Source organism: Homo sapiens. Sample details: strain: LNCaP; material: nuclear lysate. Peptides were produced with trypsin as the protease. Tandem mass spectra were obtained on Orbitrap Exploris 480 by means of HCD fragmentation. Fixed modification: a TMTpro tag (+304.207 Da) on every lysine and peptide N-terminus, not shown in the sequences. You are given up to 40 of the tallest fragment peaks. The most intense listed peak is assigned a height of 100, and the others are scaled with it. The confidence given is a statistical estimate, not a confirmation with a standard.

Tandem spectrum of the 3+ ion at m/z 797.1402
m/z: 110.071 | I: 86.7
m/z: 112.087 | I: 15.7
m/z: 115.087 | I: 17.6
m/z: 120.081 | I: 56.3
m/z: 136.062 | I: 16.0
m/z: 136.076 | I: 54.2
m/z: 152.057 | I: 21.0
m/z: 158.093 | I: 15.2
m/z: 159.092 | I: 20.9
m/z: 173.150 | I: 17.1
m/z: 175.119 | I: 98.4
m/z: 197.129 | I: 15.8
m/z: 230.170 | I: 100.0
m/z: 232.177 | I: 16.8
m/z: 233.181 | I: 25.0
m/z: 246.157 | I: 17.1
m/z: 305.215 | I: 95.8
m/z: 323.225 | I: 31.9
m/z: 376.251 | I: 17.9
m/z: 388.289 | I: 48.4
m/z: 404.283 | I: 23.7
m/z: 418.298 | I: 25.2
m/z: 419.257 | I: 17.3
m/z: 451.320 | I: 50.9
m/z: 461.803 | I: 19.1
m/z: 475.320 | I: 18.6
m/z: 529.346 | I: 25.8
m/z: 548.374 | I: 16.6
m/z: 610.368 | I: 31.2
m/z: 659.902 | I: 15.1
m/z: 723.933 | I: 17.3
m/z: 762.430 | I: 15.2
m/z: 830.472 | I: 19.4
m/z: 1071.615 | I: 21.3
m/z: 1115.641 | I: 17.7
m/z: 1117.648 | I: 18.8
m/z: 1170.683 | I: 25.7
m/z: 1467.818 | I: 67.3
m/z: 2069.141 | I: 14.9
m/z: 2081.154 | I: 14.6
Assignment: NKAPAEVQITAEQLLR
Confidence: very high
Calculated monoisotopic mass: 2388.3986 Da
Precursor error: +0.1 ppm
Share of listed intensity explained: 38%
Cleavages seen: 8 of 15
From protein: Crooked neck-like protein 1 (CRNKL1, Q9BZJ0)
Precursor neutral mass: 2388.399 Da
Ion assignments: 112.087 imm. R-NH3, 158.093 y1-NH3, 175.119 y1, 305.215 intact tag, 419.257 b1, 461.803 b3++, 529.346 y4, 610.368 b6++, 659.902 b7++, 723.933 b8++, 830.472 y7, 1071.615 y9, 1170.683 y10, 1467.818 y13